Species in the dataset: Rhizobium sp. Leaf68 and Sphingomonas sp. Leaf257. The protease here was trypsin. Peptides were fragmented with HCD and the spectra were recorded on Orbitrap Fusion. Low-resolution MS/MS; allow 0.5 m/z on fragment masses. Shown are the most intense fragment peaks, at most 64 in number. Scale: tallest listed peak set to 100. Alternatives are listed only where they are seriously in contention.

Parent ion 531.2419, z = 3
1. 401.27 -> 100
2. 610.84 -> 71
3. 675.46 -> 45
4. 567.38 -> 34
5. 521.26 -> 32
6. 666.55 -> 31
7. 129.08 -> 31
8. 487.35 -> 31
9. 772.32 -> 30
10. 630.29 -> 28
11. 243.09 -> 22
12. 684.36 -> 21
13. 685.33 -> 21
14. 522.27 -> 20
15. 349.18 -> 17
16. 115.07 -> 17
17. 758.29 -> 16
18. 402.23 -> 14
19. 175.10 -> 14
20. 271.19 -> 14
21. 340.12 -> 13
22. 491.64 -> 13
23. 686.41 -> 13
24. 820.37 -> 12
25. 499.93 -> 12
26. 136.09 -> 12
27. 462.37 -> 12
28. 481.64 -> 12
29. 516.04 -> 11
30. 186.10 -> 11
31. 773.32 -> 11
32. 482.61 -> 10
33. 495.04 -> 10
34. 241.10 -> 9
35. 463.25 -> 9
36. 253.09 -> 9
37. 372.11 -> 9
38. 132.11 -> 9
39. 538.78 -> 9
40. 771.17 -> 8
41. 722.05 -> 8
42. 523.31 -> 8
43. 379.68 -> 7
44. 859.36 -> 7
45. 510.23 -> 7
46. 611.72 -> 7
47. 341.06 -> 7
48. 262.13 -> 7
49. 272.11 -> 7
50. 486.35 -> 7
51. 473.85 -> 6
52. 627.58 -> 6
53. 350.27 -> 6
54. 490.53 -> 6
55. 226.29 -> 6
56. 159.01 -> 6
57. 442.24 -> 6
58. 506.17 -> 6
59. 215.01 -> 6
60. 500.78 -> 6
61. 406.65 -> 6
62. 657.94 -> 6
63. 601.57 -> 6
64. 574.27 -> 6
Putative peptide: GGQESGGNFKNDPER - firm, 99%
Molecular formula: C64H98N22O26
Monoisotopic mass: 1590.7023 Da
Explained intensity: 43%
Backbone bonds with an ion: 9 of 14
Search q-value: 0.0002
Residues the ladder does not order: N8-F9, N11-D12, P13-E14
Peak annotations: 115.07 = b_2 | 175.10 = y_1 | 215.01 = a_3 | 243.09 = b_3 | 372.11 = b_4 | 379.68 = y_6^2 | 401.27 = y_3 | 402.23 = y_3+i | 442.24 = b_5-17 | 481.64 = b_10^2 | 510.23 = y_8^2 | 538.78 = y_9^2 or b_11^2 | 567.38 = y_10^2 | 610.84 = y_11^2 | 630.29 = y_5 | 675.46 = y_12^2 | 758.29 = y_6